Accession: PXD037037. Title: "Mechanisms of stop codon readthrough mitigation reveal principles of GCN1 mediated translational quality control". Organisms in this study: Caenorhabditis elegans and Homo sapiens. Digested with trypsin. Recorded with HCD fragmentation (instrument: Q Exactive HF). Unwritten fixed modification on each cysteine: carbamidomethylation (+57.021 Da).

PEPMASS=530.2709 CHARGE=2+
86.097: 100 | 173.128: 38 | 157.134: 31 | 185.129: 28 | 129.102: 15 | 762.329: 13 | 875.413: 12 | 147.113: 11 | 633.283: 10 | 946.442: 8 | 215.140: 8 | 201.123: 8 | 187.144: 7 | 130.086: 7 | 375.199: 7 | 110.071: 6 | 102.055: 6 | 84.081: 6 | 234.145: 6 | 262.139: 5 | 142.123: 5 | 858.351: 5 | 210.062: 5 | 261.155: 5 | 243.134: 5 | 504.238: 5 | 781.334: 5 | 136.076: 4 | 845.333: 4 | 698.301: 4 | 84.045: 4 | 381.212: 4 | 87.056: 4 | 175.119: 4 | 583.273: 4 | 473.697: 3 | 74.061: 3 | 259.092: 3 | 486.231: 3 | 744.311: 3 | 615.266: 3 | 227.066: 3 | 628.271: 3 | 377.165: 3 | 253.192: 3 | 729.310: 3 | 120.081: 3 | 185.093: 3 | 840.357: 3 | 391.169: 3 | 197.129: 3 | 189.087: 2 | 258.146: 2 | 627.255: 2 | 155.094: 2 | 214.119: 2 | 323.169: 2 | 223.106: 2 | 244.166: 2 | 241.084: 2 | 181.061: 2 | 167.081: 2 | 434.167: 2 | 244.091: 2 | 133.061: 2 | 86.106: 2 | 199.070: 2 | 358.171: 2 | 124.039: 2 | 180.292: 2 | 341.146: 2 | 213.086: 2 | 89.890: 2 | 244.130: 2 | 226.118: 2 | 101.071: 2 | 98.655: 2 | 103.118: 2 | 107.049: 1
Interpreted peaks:
147.113 y1 +K
261.155 y2 +N
375.199 y3 +N
504.238 y4 +E
633.283 y5 +E
762.329 y6 +E
875.413 y7 +I
946.442 y8 +A
185.129 b2 +IA
129.102 y1-18
130.086 y1-17
244.130 y2-17
358.171 y3-17
486.231 y4-18
615.266 y5-18
744.311 y6-18
157.134 a2
215.140 int IE-28
241.084 int EE-18
243.134 int IE
244.091 int EN
259.092 int EE
84.045 imm(E-18)
84.081 imm(K-17)
86.097 imm(L/I)
87.056 imm(N)
102.055 imm(E)
Sequence: IAIEEENNK
Confidence in the match: confident
Runners-up: none close
Calculated mass: 1058.5244 Da
Matched intensity: 61%
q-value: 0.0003
From protein: Protein containing ALS2cr12 (ALS2CR12) signature (B0507.8, Q22882)
Organism: Caenorhabditis elegans
Measured neutral mass: 1058.527 Da
Order not shown by the fragments: none